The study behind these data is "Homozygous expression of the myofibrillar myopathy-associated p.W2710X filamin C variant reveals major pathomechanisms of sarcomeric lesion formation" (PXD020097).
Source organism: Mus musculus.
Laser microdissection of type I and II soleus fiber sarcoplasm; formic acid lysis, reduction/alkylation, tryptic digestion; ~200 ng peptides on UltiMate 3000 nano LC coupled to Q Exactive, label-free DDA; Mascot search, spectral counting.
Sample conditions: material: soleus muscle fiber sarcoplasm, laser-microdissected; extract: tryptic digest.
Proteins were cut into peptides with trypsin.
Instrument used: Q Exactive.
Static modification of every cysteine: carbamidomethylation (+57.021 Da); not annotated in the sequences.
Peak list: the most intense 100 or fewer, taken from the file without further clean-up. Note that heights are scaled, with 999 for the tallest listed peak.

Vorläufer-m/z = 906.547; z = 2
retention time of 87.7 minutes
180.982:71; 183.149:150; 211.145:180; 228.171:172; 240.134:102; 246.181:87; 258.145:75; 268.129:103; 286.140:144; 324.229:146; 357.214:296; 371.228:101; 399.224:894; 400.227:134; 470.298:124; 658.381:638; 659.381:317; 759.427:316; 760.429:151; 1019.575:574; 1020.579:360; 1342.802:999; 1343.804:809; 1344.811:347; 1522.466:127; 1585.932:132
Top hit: VKELPLIFITPLSDVK, strong, 90%
Backbone bonds with an ion: 7 of 15
Taxon: Mus musculus
Measured neutral mass: 1811.079 Da
Residues whose order the peaks leave open: V1-K2, P5-I7, F8-I9, P11-D14, V15-K16
What each peak is: y12 1342.802, TPLS internal 399.224, y12 isotope 1343.804, y6 658.381, y9 1019.575, y9 isotope 1020.579, y12 2nd isotope 1344.811, y6 isotope 659.381, y7 759.427, b3 357.214, b2-NH3 211.145, b2 228.171, y7 isotope 760.429, LPL internal 324.229, TPLS internal isotope 400.227, b4 470.298, KE-H2O internal 240.134, KEL internal 371.228, y2 246.181, KE internal 258.145